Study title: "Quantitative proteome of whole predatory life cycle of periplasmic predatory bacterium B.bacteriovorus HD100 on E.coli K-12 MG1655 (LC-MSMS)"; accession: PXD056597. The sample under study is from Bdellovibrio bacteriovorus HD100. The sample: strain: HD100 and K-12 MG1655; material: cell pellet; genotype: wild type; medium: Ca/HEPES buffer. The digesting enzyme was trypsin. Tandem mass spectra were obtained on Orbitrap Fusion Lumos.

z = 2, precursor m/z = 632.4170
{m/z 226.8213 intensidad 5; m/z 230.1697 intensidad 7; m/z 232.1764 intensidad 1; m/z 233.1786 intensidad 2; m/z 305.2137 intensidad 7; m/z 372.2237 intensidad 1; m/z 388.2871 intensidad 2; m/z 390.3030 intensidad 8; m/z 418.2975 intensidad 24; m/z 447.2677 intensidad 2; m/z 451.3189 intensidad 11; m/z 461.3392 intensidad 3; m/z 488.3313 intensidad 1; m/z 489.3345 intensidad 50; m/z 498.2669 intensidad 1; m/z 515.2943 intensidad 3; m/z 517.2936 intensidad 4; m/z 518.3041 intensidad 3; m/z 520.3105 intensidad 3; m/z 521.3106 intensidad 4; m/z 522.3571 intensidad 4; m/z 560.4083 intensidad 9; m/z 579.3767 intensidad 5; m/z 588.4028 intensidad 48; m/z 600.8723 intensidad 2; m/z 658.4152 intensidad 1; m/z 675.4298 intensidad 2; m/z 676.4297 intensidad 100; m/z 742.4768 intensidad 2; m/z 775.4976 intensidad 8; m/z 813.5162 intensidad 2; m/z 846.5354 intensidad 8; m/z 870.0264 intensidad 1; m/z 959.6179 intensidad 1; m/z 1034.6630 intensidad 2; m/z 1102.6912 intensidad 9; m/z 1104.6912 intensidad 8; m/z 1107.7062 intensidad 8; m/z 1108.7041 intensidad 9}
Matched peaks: {"451.3189": "y1", "522.3571": "y2", "579.3767": "y3", "676.4297": "y4", "775.4976": "y5", "846.5354": "y6", "418.2975": "b1", "489.3345": "b2", "588.4028": "b3", "742.4768": "b5", "813.5162": "b6", "658.4152": "y4-18", "390.3030": "a1", "461.3392": "a2", "560.4083": "a3", "305.2137": "tag ion"}
Potential peptides:
- [+304.2071]-LAVPGAK[+304.2071] | 0.99
Modifications: a TMTpro tag on the N-terminus and a TMTpro tag on K7; Precursor error: -1.0 ppm; Backbone bonds with an ion: 6 of 6; Taxon: Bdellovibrio bacteriovorus; Precursor neutral mass: 1262.819 Da; Residues the ladder does not order: none